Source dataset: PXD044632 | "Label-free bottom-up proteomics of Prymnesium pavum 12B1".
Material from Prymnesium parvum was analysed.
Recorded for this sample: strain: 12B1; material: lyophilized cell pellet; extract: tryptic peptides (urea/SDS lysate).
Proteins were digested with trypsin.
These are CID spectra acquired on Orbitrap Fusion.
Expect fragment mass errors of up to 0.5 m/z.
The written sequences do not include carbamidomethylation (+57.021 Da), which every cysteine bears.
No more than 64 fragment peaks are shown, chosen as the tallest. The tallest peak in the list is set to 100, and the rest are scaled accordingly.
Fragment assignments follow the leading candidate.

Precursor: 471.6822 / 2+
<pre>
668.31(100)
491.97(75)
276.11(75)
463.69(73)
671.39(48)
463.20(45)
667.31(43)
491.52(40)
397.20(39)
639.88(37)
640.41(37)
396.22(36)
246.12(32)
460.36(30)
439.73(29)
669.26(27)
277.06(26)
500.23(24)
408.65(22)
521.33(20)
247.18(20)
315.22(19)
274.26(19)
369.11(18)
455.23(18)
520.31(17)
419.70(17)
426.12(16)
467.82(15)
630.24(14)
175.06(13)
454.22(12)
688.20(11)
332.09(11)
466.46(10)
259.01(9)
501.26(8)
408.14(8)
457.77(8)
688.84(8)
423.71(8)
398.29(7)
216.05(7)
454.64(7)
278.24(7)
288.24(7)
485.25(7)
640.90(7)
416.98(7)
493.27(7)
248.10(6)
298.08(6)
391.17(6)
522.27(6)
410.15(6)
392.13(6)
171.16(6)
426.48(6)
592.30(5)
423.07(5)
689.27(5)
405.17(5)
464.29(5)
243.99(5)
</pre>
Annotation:
m/z 175.06: y1
m/z 391.17: y3
m/z 520.31: y4
m/z 667.31: y5
m/z 423.07: b3
m/z 405.17: b3-H2O
m/z 276.11: b2 or y2
First choice: DCFEDTR
Probability correct: 90%
Modifications: only the fixed ones; Elemental formula: C37H55N11O16S; Mass error: -5.4 ppm; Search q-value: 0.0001; Protein match: Threonine dehydratase (AB1Y20_008456, A0AB34IQD1); Location: 342-348; Neutral mass: 941.350 Da; Residues the ladder does not order: D1-C2, D5-T6